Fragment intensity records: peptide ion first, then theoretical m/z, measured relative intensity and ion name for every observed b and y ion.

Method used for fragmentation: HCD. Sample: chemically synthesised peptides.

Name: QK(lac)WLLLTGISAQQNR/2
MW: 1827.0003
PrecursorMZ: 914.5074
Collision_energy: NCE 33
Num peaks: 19
175.119 14 y1
289.162 5 y2
329.182 52 b2
417.220 3 y3
515.261 27 b3
545.279 7 y4
616.316 8 y5
628.345 10 b4
703.348 34 y6
741.429 6 b5
816.432 10 y7
854.513 2 b6
873.454 61 y8
974.501 100 y9
1087.585 83 y10
1200.670 64 y11
1283.736 2 b11
1313.754 35 y12
1499.833 48 y13

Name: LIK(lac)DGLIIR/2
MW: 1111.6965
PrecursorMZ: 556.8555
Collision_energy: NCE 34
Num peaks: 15
175.119 12 y1
227.175 8 b2
288.203 4 y2
401.287 5 y3
413.258 1 b7++
427.292 4 b3
443.771 8 y7++
500.313 6 y8++
514.371 2 y4
571.393 39 y5
599.340 3 b5
686.420 54 y6
712.424 1 b6
886.536 100 y7
999.620 9 y8

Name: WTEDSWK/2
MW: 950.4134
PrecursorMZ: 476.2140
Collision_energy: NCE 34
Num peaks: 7
147.113 100 y1
288.134 15 b2
333.192 49 y2
420.224 53 y3
535.251 46 y4
664.294 52 y5
765.341 95 y6

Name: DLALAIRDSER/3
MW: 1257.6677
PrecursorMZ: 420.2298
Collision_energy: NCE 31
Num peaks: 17
175.119 11 y1
229.118 17 b2
300.155 4 b3
304.162 1 y2
331.664 1 y5++
388.206 4 y6++
391.194 6 y3
413.239 1 b4
423.725 13 y7++
480.267 29 y8++
484.277 1 b5
506.221 1 y4
515.786 100 y9++
572.328 1 y10++
597.361 1 b6
662.322 1 y5
846.443 1 y7

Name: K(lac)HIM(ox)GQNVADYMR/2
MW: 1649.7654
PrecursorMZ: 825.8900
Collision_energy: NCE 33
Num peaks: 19
175.119 12 y1
306.159 3 y2
338.182 100 b2
451.266 32 b3
469.223 30 y3
498.750 2 b8++
584.250 5 y4
598.302 5 b4
655.287 7 y5
725.832 16 y12++
754.355 4 y6
783.382 2 b6
868.398 8 y7
897.425 2 b7
996.457 5 y8
1053.478 32 y9
1182.557 3 b10
1200.514 14 y10
1313.598 17 y11

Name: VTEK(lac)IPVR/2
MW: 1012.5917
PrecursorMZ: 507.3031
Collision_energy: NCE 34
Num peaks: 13
175.119 33 y1
201.123 17 b2
274.187 3 y2
330.166 8 b3
342.724 3 y5++
371.240 94 y3
407.245 3 y6++
457.769 4 y7++
484.324 45 y4
530.282 4 b4
684.440 58 y5
813.483 100 y6
914.531 54 y7

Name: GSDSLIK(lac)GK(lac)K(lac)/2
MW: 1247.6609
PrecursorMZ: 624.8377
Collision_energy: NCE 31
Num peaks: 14
145.061 11 b2
219.134 100 y1
260.088 6 b3
347.120 13 b4
395.239 1 y5++
419.250 44 y2
460.204 28 b5
476.271 52 y3
573.288 7 b6
676.388 69 y4
773.404 3 b7
789.472 10 y5
902.556 1 y6
989.588 1 y7

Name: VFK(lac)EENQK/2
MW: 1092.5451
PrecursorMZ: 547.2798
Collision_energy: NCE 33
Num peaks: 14
147.113 9 y1
247.144 13 b2
275.171 6 y2
389.214 15 y3
424.211 16 y6++
447.260 12 b3
474.227 1 b7++
497.746 27 y7++
518.257 17 y4
576.303 2 b4
647.299 61 y5
819.388 1 b6
847.416 100 y6
994.484 34 y7